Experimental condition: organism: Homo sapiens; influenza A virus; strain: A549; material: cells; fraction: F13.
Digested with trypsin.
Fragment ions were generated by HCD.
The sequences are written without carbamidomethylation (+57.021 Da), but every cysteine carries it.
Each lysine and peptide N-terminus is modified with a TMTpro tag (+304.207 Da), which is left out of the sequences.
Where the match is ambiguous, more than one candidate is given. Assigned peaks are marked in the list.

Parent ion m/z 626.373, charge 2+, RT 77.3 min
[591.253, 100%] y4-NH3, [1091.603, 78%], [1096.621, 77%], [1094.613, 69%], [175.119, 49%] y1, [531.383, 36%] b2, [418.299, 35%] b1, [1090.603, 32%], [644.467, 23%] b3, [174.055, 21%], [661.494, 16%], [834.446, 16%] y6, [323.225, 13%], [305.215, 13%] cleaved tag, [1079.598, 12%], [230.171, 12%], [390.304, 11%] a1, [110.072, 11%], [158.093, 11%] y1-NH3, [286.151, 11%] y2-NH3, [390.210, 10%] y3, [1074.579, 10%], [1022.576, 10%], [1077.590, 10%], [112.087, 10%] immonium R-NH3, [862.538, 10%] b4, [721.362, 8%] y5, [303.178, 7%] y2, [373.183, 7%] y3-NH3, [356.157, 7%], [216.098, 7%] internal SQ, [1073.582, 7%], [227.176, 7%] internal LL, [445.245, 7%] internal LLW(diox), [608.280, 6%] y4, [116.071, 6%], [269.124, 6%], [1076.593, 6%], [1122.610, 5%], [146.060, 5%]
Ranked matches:
- LLLW(diox)SQR, probability 0.90
Mods: dioxidation on W4; Share of listed intensity explained: 48%; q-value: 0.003; Protein: Plectin (PLEC, Q15149); Residues: 301-307; Protein's organism: Homo sapiens; Neutral mass: 1250.731 Da; Residues the ladder does not order: none